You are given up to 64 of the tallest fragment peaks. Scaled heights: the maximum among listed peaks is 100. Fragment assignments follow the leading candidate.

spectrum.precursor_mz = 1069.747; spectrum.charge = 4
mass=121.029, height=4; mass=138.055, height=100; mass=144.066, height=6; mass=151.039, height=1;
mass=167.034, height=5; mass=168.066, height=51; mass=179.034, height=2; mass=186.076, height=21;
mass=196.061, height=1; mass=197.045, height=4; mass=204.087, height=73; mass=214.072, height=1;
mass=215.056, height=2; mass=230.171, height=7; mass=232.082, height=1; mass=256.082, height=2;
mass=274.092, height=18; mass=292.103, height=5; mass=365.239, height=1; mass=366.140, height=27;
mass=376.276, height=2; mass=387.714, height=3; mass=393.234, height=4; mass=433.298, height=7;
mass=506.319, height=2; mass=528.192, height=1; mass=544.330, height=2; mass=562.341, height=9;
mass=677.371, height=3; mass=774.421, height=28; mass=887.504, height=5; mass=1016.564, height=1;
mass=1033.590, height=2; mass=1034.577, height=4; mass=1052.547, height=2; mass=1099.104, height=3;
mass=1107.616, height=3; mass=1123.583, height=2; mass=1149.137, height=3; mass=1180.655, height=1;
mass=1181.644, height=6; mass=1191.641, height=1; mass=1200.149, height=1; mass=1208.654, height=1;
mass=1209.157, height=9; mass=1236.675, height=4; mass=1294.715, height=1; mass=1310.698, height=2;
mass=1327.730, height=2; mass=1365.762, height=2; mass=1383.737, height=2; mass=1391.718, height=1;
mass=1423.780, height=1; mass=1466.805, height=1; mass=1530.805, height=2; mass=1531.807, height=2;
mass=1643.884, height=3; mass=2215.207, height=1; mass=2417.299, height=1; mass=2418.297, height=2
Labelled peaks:
376.276 y1
433.298 y2
562.341 y3
774.421 y5
387.714 y5^2
887.504 y6
1034.577 y7
1181.644 y8
1365.762 y10
1466.805 y11
393.234 b1
506.319 b2
1033.590 b8
1180.655 b9
1327.730 b10
544.330 y3-H2O
1016.564 b8-NH3
1310.698 b10-NH3
1423.780 b11-NH3
365.239 a1
138.055 HexNAc fragment oxonium
144.066 HexNAc fragment oxonium
168.066 HexNAc-2H2O oxonium
186.076 HexNAc-H2O oxonium
204.087 HexNAc oxonium
366.140 HexHexNAc oxonium
528.192 Hex2HexNAc oxonium
1107.616 Y0^2
1209.157 Y1^2
1383.737 Y2+Fuc^2
1391.718 Y3^2
2417.299 Y1
230.171 tag ion
2418.297 Y1 M+1
Top hit: (+229.16)-YLGNATAIFFLPDEGK(+229.16), glycosylated (about 2061 Da of glycan, composition uncertain), taking the precursor as the M+1 isotope peak
Match confidence: fairly high, 90%

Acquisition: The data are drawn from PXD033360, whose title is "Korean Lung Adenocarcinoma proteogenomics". Sample source (organism): Homo sapiens. Conditions of this sample: material: lung tissue; clinical group: never-smoker lung adenocarcinoma without EGFR or ALK alteration; extract: tryptic peptides, high-pH reversed-phase fraction, global proteome; fraction: 4. Proteins were digested with trypsin. MS2 spectra: HCD, acquired on Q Exactive.